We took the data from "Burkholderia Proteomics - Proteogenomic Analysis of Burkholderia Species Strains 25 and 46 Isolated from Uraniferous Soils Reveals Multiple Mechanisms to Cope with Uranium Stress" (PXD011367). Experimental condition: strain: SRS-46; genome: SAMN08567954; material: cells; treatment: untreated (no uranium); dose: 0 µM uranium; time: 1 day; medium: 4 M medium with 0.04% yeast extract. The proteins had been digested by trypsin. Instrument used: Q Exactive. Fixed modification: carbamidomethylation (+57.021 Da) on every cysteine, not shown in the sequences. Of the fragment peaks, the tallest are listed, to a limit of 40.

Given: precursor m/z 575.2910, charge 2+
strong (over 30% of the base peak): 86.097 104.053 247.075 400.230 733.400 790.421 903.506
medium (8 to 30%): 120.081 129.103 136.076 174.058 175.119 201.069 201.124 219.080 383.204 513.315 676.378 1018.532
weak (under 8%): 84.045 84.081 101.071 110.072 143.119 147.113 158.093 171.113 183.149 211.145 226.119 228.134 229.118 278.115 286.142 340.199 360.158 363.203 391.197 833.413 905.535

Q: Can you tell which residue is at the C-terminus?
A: Arginine (R).

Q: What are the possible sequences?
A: MDLGGYLPQR - 99%

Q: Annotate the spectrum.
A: Imm-Q-NH3 at 84.045, Imm-L/I at 86.097, Imm-Q at 101.071, Imm-M at 104.053, Imm-Y at 136.076, LG-CO internal at 143.119, y1-NH3 at 158.093, LG internal at 171.113, y1 at 175.119, LP-CO internal at 183.149, DL-CO internal at 201.124, LP internal at 211.145, a2 at 219.080, PQ internal at 226.119, LGG internal at 228.134, DL internal at 229.118, b2 at 247.075, GGY internal at 278.115, DLG internal at 286.142, b3 at 360.158, y3-NH3 at 383.204, LGGY internal at 391.197, y3 at 400.230, y4 at 513.315, y5 at 676.378, y6 at 733.400, y7 at 790.421, y8 at 903.506, y9 at 1018.532

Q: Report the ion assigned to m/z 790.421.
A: That peak, m/z 790.421, is y7: the last 7 residues (GGYLPQR), charge 1+.

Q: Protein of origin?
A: Pyruvate dehydrogenase E1 component (aceE, A0ABD4EAK7, Burkholderia ubonensis), residues 463 to 472 (shared; other genes: 1).

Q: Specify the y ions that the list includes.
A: y1, y3, y4, y5, y6, y7, y8 and y9.